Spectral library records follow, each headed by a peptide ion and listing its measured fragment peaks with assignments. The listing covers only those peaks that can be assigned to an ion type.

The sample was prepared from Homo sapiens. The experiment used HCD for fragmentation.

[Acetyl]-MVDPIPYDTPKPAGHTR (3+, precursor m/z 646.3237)
[670.339 999] y12++; [775.909 197] y14++ M+1;
[183.149 172] internal-PI-CO; [775.404 163] y14++;
[215.102 123] internal-VD; [863.482 106] y8;
[1339.669 98] y12; [833.422 96] y15++ M+1;
[174.058 88] b1; [638.340 81] y6;
[211.144 76] internal-PI; [661.336 71] y12-H2O++;
[832.920 70] y15++; [146.063 66] a1;
[273.126 55] b2; [376.149 54] internal-PYD;
[964.527 50] y9; [726.882 44] y13++;
[824.414 39] y15-NH3++; [477.195 23] internal-PYDT;
[326.169 22] internal-DPI; [175.118 20] y1;
[312.155 19] internal-VDP; [702.346 17] internal-PYDTPK;
[517.272 17] y14+++; [482.771 16] y9++;
[485.204 16] b4; [226.154 15] internal-PK;
[213.086 14] internal-DP; [766.419 14] y7;
[187.107 14] internal-VD-CO; [388.151 13] b3;
[185.091 11] internal-DP-CO
ID confidence: very strong, 99%

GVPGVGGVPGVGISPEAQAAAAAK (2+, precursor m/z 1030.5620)
[1437.772 999] y16; [952.515 290] y22++;
[467.262 286] b6; [623.352 230] b8;
[439.267 177] a6; [1184.630 168] y13;
[719.389 158] y16++; [1014.522 137] y11;
[927.488 130] y10; [595.358 130] a8;
[254.150 100] b3; [524.285 87] b7;
[368.193 85] internal-PGVGG; [1650.888 84] y19;
[311.171 68] b4; [155.081 61] internal-PG;
[720.404 49] b9; [226.155 46] a3;
[605.341 45] b8-H2O; [1340.714 42] y15;
[410.242 37] b5; [506.273 37] b7-H2O;
[876.502 32] b11; [1419.767 31] y16-H2O;
[1593.862 29] y18; [147.113 26] y1;
[424.256 26] internal-PGVGI; [1127.597 24] y12;
[342.213 24] y4-H2O; [360.223 23] y4;
[496.288 21] a7; [701.394 21] y8;
[218.150 21] y2; [431.260 20] y5;
[1420.751 19] y16-NH3; [143.082 18] internal-AA;
[511.284 18] internal-PGVGIS; [289.187 18] y3;
[271.139 17] internal-AQA; [283.176 10] a4
ID confidence: very strong, 99%

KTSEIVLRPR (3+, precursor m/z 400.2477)
[535.820 999] y9++; [485.295 334] y8++;
[394.571 156] precursor-NH3+++; [524.330 109] y4-NH3;
[526.815 97] y9-H2O++; [377.258 94] y6++;
[623.395 93] y5-NH3; [300.119 66] internal-TSE-H2O;
[441.779 64] y7++; [272.172 55] y2;
[175.119 55] y1; [189.087 49] internal-TS;
[640.426 44] y5; [217.082 43] internal-SE;
[736.483 40] y6-NH3; [318.129 25] internal-TSE;
[171.077 23] internal-TS-H2O; [330.167 18] internal-SEI;
[255.144 17] y2-NH3; [753.513 17] y6;
[394.243 16] precursor-H2O+++; [411.242 16] y3-NH3;
[161.092 14] internal-TS-CO; [431.212 13] internal-TSEI;
[320.718 11] y5++; [213.123 11] b2-NH3;
[254.162 11] y2-H2O; [112.088 10] imm R-NH3
ID confidence: very strong, 99%

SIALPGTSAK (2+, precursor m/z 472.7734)
[560.303 999] y6; [173.128 914] a2;
[744.423 647] y8; [272.160 432] b3;
[201.123 394] b2; [673.387 143] y7;
[542.292 97] y6-H2O; [280.655 59] y6++;
[305.181 45] y3; [414.197 45] internal-PGTSA;
[463.251 39] y5; [157.133 33] internal-IA-CO;
[256.127 26] internal-PGT; [406.229 25] y4;
[726.412 25] y8-H2O; [185.128 23] internal-IA;
[357.249 21] a4; [343.161 20] internal-PGTS;
[238.118 18] internal-PGT-H2O; [655.375 17] y7-H2O;
[129.102 15] y1-H2O; [254.150 14] b3-H2O;
[385.245 13] b4; [155.081 13] internal-PG;
[147.113 12] y1; [388.218 11] y4-H2O;
[218.149 10] y2
ID confidence: very strong, 99%

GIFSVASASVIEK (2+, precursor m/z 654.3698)
[120.082 999] imm F; [804.451 928] y8;
[143.119 585] a2; [733.415 407] y7;
[171.113 386] b2; [903.512 300] y9;
[389.241 295] y3; [258.147 272] y2-H2O;
[129.103 271] y1-H2O; [147.113 261] y1;
[575.344 252] y5; [387.204 242] b4-H2O;
[235.109 234] internal-FS; [990.549 199] y10;
[207.114 180] internal-FS-CO; [646.381 159] y6;
[130.087 128] y1-NH3; [215.140 122] internal-IE-CO;
[276.157 122] y2; [217.099 98] internal-FS-H2O;
[345.179 64] internal-SVAS; [243.134 54] internal-IE;
[318.182 52] b3; [786.441 48] y8-H2O;
[488.306 47] y4; [486.271 47] b5-H2O;
[645.363 45] precursor-H2O++; [159.113 42] internal-SV-CO;
[405.215 42] b4; [187.108 33] internal-SV;
[261.161 29] internal-IF; [371.232 28] y3-H2O
ID confidence: very strong, 99%

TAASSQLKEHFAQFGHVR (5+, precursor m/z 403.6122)
[615.339 999] y5; [814.433 988] y7;
[145.098 979] a2; [468.269 816] y4;
[743.398 759] y6; [175.120 586] y1;
[961.505 561] y8; [726.376 335] y6-NH3;
[274.188 316] y2; [216.099 292] internal-SQ;
[173.093 291] b2; [267.109 235] internal-EH;
[797.409 234] y7-NH3; [549.785 224] y9++;
[249.099 218] internal-EH-H2O; [411.246 217] y3;
[363.690 196] y6-NH3++; [195.089 183] internal-GH;
[147.077 165] internal-SS-CO; [678.353 162] y11++;
[159.077 157] internal-AS; [1098.560 156] y9;
[285.135 147] internal-HF; [395.207 134] internal-KEH;
[342.156 126] internal-FGH; [598.312 124] y5-NH3;
[944.476 122] y8-NH3; [614.305 111] y10++;
[542.274 109] internal-KEHF; [735.399 105] y12++ M+1;
[1227.612 104] y10; [308.172 104] y5++;
[242.187 103] internal-LK; [414.179 102] internal-EHF;
[206.128 101] y3++; [734.899 97] y12++;
[441.226 97] internal-FGHV; [590.975 94] y15+++;
[377.194 93] internal-KEH-H2O; [394.221 93] b8++;
[257.140 93] internal-HF-CO; [158.093 92] y1-NH3;
[143.082 91] internal-AA; [239.114 60] internal-EH-CO;
[790.417 59] y13-NH3++; [237.135 56] internal-HV;
[200.104 56] internal-AQ; [294.155 55] internal-GHV;
[167.093 55] internal-GH-CO; [451.241 52] y4-NH3;
[508.290 50] internal-LKEH; [155.082 47] b2-H2O;
[257.163 47] y2-NH3; [561.969 44] y14+++;
[481.257 43] y8++; [157.062 41] internal-SS-H2O;
[175.072 41] internal-SS
ID confidence: very strong, 99%